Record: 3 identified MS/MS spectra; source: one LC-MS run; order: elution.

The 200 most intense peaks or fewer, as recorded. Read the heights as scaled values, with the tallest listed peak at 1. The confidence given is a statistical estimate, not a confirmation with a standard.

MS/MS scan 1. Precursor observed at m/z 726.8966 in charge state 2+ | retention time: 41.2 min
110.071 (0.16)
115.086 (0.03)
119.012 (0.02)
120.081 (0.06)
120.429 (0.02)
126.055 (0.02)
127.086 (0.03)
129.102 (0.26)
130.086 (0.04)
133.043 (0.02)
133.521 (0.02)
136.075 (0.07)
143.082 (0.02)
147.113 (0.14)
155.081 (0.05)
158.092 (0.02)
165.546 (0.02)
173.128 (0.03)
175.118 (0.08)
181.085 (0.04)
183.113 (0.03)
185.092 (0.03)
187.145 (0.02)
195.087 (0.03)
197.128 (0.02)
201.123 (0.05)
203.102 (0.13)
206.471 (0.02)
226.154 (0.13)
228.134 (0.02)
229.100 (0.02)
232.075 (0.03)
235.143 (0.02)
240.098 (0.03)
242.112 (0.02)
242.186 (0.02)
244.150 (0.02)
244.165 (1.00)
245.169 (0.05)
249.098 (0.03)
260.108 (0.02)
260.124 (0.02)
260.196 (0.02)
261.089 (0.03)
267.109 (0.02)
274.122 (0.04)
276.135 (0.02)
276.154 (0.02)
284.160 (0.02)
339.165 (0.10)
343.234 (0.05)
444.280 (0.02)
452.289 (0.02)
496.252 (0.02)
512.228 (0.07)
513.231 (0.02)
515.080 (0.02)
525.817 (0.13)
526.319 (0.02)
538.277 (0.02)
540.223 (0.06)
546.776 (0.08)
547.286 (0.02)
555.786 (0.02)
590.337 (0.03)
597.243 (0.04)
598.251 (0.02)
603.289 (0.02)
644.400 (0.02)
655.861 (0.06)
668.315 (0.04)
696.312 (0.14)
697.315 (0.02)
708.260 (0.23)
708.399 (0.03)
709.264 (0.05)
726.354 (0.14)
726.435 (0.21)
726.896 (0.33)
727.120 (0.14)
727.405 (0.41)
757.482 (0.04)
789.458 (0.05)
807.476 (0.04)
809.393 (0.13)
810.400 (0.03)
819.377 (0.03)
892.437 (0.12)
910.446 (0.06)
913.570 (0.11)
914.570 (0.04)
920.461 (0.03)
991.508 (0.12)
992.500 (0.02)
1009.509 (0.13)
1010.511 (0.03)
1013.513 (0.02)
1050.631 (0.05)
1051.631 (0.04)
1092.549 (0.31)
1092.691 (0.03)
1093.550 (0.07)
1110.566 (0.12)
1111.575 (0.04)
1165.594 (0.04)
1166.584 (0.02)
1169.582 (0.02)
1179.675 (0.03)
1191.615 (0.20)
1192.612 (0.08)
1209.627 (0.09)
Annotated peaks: y1 +K = 147.113, y2 +P = 244.165, y3 +V = 343.234, y4 +T = 444.280, y6 +TV = 644.400, y7 +L = 757.482, y9 +GV = 913.570, y10 +H = 1050.631, y10++ = 525.817, y11 +E = 1179.675, y11++ = 590.337, y12++ +M = 655.861, b2 +AA = 143.082, b3 +M = 274.122, b5 +EH = 540.223, b6 +G = 597.243, b7 +V = 696.312, b8 +L = 809.393, b9 +T = 910.446, b10 +V = 1009.509, b11 +T = 1110.566, b11++ = 555.786, b12 +V = 1209.627, y1-H2O = 129.102, y1-NH3 = 130.086, y2-H2O = 226.154, b9-H2O = 892.437, b10-H2O = 991.508, b10-H2O++ = 496.252, b11-H2O = 1092.549, b11-H2O++ = 546.776, b12-H2O = 1191.615, a2 = 115.086, a5 = 512.228, a7 = 668.315, precursor++ = 726.896, internal TV-CO = 173.128, internal TV-H2O = 183.113, internal HG = 195.087, internal VP = 197.128, internal TV = 201.123, internal EH-H2O = 249.098, internal ME = 261.089, internal EH = 267.109, H immonium = 110.071, y2 13C = 245.169, a5 13C = 513.231, y10++ 13C = 526.319, b6 13C = 598.251, b7 13C = 697.315, precursor++ 13C = 727.405, b8 13C = 810.400, y9 13C = 914.570, b10 13C = 1010.511, y10 13C = 1051.631, b11-H2O 13C = 1093.550, b11 13C = 1111.575, b12-H2O 13C = 1192.612
Top candidate: AAMEHGVLTVTVPK (confidence 0.99)
Bonds covered: 12 of 13
Protein: BnaC04g54510D protein (BnaC04g54510D, A0A078IU45)
Protein's organism: Brassica napus
Order not shown by the fragments: none

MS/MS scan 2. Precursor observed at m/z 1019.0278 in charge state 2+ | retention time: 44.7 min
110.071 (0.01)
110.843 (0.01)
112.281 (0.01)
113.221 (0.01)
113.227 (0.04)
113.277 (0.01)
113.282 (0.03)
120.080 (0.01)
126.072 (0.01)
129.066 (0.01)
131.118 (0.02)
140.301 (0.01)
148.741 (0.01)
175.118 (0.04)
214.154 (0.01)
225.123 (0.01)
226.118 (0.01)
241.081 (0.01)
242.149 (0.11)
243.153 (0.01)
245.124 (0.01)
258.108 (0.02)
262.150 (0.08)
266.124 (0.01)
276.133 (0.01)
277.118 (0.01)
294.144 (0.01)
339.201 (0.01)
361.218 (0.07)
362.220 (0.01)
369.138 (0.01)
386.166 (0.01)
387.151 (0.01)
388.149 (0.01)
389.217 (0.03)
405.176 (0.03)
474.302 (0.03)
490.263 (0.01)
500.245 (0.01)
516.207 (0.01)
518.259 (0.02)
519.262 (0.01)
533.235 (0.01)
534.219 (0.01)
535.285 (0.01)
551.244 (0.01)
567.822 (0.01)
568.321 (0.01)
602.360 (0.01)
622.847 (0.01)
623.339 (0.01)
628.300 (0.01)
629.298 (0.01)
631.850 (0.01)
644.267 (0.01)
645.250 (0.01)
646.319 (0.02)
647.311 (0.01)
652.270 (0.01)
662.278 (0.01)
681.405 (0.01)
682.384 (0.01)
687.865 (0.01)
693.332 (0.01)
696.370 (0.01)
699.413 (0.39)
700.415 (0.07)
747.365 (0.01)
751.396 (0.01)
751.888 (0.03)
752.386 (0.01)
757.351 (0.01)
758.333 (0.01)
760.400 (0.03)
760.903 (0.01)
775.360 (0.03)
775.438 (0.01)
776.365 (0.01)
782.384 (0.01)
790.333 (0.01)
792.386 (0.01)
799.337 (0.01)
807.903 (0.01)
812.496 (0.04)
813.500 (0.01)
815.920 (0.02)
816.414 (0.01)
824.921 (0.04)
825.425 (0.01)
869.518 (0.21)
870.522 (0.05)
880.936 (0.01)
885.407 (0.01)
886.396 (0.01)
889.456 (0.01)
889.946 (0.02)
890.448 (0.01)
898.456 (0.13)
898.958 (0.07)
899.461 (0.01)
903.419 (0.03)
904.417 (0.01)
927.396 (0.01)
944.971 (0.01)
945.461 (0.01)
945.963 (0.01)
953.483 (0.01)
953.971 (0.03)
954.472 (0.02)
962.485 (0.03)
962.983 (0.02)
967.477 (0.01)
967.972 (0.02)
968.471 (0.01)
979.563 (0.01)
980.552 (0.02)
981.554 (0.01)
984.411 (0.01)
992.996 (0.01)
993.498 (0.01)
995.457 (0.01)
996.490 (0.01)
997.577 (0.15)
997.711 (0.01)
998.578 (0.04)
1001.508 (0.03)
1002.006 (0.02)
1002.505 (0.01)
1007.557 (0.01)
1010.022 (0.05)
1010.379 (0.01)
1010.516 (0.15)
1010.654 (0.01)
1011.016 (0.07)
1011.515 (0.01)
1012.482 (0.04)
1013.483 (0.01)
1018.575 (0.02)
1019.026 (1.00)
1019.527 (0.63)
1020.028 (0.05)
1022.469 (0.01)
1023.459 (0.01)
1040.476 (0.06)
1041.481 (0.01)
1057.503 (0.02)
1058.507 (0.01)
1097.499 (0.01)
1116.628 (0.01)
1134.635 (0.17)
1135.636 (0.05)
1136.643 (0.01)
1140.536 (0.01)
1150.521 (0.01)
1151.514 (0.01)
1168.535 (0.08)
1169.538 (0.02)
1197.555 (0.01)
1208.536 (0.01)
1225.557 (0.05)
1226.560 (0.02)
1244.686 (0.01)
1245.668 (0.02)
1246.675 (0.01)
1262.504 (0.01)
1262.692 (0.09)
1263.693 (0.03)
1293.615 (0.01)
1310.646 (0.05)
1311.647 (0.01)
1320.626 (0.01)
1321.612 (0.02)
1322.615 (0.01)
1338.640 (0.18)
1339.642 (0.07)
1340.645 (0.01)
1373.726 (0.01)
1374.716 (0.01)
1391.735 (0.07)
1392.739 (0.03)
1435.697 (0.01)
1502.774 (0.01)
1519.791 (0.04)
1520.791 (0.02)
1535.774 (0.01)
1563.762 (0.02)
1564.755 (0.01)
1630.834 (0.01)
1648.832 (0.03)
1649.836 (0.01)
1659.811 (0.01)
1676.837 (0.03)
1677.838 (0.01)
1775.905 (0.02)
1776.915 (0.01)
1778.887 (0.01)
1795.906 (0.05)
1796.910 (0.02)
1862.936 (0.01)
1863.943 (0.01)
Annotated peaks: y1 +R = 175.118, y2 +S = 262.150, y3 +V = 361.218, y4 +I = 474.302, y5 +Q = 602.360, y6 +P = 699.413, y7 +L = 812.496, y8 +G = 869.518, y9 +Q = 997.577, y10 +H = 1134.635, y10++ = 567.822, y11 +Q = 1262.692, y11++ = 631.850, y12 +E = 1391.735, y12++ = 696.370, y13 +Q = 1519.791, y13++ = 760.400, y14 +E = 1648.832, y14++ = 824.921, y15 +F = 1795.906, y15++ = 898.456, y16++ +Q = 962.485, b2 +IQ = 242.149, b3 +F = 389.217, b4 +E = 518.259, b5 +Q = 646.319, b6 +E = 775.360, b7 +Q = 903.419, b8 +H = 1040.476, b9 +Q = 1168.535, b10 +G = 1225.557, b11 +L = 1338.640, b12 +P = 1435.697, b13 +Q = 1563.762, b13++ = 782.384, b14 +I = 1676.837, b15 +V = 1775.905, b16 +S = 1862.936, y2-NH3 = 245.124, y6-H2O = 681.405, y6-NH3 = 682.384, y9-H2O = 979.563, y9-NH3 = 980.552, y10-H2O = 1116.628, y11-H2O = 1244.686, y11-NH3 = 1245.668, y11-H2O++ = 622.847, y11-NH3++ = 623.339, y12-H2O = 1373.726, y12-NH3 = 1374.716, y13-NH3 = 1502.774, y13-H2O++ = 751.396, y13-NH3++ = 751.888, y14-H2O = 1630.834, y14-H2O++ = 815.920, y15-NH3 = 1778.887, y15-H2O++ = 889.456, y15-NH3++ = 889.946, y16-H2O++ = 953.483, y16-NH3++ = 953.971, b2-NH3 = 225.123, b4-H2O = 500.245, b6-H2O = 757.351, b6-NH3 = 758.333, b7-H2O = 885.407, b7-NH3 = 886.396, b8-H2O = 1022.469, b8-NH3 = 1023.459, b9-H2O = 1150.521, b9-NH3 = 1151.514, b10-NH3 = 1208.536, b11-H2O = 1320.626, b11-NH3 = 1321.612, b14-NH3 = 1659.811, a2 = 214.154, a4 = 490.263, a6 = 747.365, a8 = 1012.482, a9 = 1140.536, a10 = 1197.555, a11 = 1310.646, precursor-H2O++ = 1010.022, precursor-NH3++ = 1010.516, precursor++ = 1019.026, internal PQ = 226.118, internal EQ = 258.108, internal QH = 266.124, internal QF = 276.133, internal FE = 277.118, internal LPQ = 339.201, internal EQE-H2O = 369.138, internal QEQ = 386.166, internal EQE = 387.151, internal QFE = 405.176, internal QFEQ = 533.235, internal FEQE = 534.219, H immonium = 110.071, F immonium = 120.080, b2 13C = 243.153, y3 13C = 362.220, b4 13C = 519.262, y10++ 13C = 568.321, y6 13C = 700.415, y13-NH3++ 13C = 752.386, y13++ 13C = 760.903, b6 13C = 776.365, y7 13C = 813.500, y14-H2O++ 13C = 816.414, y14++ 13C = 825.425, y8 13C = 870.522, y15-NH3++ 13C = 890.448, y15++ 13C = 898.958, y15++ 13C2 = 899.461, b7 13C = 904.417, y16-NH3++ 13C = 954.472, y16++ 13C = 962.983, y9-NH3 13C = 981.554, y9 13C = 998.578, precursor-NH3++ 13C = 1011.016, precursor-NH3++ 13C2 = 1011.515, a8 13C = 1013.483, precursor++ 13C = 1019.527, precursor++ 13C2 = 1020.028, b8 13C = 1041.481, y10 13C = 1135.636, y10 13C2 = 1136.643, b9 13C = 1169.538, b10 13C = 1226.560, y11-NH3 13C = 1246.675, y11 13C = 1263.693, a11 13C = 1311.647, b11-NH3 13C = 1322.615, b11 13C = 1339.642, b11 13C2 = 1340.645, y12 13C = 1392.739, y13 13C = 1520.791, b13 13C = 1564.755, y14 13C = 1649.836, b14 13C = 1677.838, b15 13C = 1776.915, y15 13C = 1796.910, b16 13C = 1863.943
Top candidate: IQFEQEQHQGLPQIVSR (confidence 0.99)
Bonds covered: 16 of 16
Order not shown by the fragments: none

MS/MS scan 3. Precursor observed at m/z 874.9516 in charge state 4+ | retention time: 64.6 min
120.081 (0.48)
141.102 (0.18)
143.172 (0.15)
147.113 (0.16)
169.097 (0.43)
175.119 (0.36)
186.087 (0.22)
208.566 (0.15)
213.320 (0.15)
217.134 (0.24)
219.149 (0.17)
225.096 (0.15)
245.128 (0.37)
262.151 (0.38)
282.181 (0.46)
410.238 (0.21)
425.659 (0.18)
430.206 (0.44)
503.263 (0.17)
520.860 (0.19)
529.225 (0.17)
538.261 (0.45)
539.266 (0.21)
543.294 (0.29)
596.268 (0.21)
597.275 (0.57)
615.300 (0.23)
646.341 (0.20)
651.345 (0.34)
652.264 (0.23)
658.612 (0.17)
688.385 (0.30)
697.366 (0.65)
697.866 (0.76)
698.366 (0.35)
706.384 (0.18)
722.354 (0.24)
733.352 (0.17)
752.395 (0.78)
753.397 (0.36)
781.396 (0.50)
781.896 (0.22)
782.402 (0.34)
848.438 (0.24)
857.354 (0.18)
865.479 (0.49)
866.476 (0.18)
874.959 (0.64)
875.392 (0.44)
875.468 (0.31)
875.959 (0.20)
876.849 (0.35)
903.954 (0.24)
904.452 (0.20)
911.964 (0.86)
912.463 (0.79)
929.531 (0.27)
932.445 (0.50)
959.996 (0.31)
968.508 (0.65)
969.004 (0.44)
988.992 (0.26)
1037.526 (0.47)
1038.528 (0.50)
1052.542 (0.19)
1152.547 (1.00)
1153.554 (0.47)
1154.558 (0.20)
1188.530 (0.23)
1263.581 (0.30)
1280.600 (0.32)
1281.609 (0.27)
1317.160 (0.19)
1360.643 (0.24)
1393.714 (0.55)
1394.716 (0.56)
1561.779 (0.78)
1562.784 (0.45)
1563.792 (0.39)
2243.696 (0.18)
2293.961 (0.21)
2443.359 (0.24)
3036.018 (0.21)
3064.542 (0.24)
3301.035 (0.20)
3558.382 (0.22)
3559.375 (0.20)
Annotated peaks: y1 +R = 175.119, y2 +S = 262.151, y4 +FE = 538.261, y5 +L = 651.345, y6 +T = 752.395, y7 +L = 865.479, y9 +GD = 1037.526, y10 +D = 1152.547, y11 +Q = 1280.600, y14 +PAL = 1561.779, y14++ = 781.396, b7 = 722.354, b13 = 1393.714, b13++ = 697.366, b17++ = 911.964, b18++ +I = 968.508, b20++ +PA = 1052.542, y2-NH3 = 245.128, y7-NH3 = 848.438, y11-NH3 = 1263.581, b18-NH3++ = 959.996, internal PA-CO = 141.102, internal PA = 169.097, internal GQ = 186.087, internal IPA = 282.181, internal QIPA = 410.238, internal PFGQ = 430.206, internal PFGQI = 543.294, F immonium = 120.081, y4 13C = 539.266, b13++ 13C = 697.866, b13++ 13C2 = 698.366, y6 13C = 753.397, y14++ 13C = 781.896, y14++ 13C2 = 782.402, y7 13C = 866.476, b17++ 13C = 912.463, b18++ 13C = 969.004, y9 13C = 1038.528, y10 13C = 1153.554, y10 13C2 = 1154.558, y11 13C = 1281.609, b13 13C = 1394.716, y14 13C = 1562.784, y14 13C2 = 1563.792
Top candidate: AGAHKQEPFLSLNPFGQIPALQDGDLTLFESR (confidence 0.90)
Bonds covered: 14 of 31
Order not shown by the fragments: A1-E7, P8-N13, P14-Q17, P19-A20, G24-D25, F29-E30

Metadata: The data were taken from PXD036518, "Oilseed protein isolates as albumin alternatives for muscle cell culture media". Digested with trypsin. MS2 spectra: HCD, acquired on Orbitrap Exploris 480.